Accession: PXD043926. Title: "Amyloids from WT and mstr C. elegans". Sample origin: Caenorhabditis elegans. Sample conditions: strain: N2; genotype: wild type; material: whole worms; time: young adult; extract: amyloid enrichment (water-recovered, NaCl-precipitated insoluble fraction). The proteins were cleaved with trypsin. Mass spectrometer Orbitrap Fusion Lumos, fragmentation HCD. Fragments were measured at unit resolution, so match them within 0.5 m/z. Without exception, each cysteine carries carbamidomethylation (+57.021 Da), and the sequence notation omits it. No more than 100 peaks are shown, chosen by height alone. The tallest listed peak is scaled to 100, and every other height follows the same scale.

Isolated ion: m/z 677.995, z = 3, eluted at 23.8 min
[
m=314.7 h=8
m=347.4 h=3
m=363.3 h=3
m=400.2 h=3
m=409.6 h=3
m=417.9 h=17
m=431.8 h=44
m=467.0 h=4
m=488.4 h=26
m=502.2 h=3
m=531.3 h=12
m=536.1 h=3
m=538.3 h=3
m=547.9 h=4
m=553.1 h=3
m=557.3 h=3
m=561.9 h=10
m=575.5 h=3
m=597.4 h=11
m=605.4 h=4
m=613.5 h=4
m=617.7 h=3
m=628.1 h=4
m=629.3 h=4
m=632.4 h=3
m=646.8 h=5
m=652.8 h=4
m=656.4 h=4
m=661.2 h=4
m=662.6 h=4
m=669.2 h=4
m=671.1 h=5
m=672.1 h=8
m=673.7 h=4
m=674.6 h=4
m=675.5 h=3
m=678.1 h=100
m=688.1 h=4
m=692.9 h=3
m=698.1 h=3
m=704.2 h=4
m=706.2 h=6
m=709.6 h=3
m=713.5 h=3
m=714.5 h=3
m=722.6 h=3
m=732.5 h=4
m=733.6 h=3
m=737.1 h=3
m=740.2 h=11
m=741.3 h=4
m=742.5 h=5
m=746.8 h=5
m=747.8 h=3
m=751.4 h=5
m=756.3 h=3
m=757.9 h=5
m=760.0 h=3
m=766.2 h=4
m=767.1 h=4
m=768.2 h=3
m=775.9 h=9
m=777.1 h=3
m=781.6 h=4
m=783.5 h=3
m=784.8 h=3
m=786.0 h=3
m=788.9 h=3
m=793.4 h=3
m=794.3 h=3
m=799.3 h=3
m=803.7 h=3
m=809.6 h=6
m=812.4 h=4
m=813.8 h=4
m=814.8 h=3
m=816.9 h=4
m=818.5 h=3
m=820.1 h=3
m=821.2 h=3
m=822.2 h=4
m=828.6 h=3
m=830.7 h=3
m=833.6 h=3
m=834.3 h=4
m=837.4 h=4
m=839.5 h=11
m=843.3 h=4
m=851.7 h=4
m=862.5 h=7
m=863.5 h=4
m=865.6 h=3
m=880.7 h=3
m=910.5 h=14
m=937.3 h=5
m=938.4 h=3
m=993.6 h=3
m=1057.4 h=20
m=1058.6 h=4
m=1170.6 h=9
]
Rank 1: RNEMPPHLFAVSDEAYR
Estimated confidence: very strong
Not ruled out: none in contention
Mods: none
Theoretical neutral mass: 2030.9632 Da
Share of listed intensity explained: 34%
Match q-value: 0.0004
Residues the ladder does not order: R1-E3, P6-H7, S12-D13, A15-R17
Marked peaks: 314.7 (b5^2), 400.2 (b3), 431.8 (b7^2 or b11^3), 488.4 (b8^2), 531.3 (b4), 538.3 (y4), 561.9 (b9^2), 597.4 (b10^2), 646.8 (b11^2), 672.1 (p-H2O^3), 751.4 (y13^2), 812.4 (b14^2), 816.9 (y14^2), 839.5 (y7), 862.5 (b7), 863.5 (b7 isotope), 910.5 (y8), 1057.4 (y9), 1058.6 (y9 isotope), 1170.6 (y10)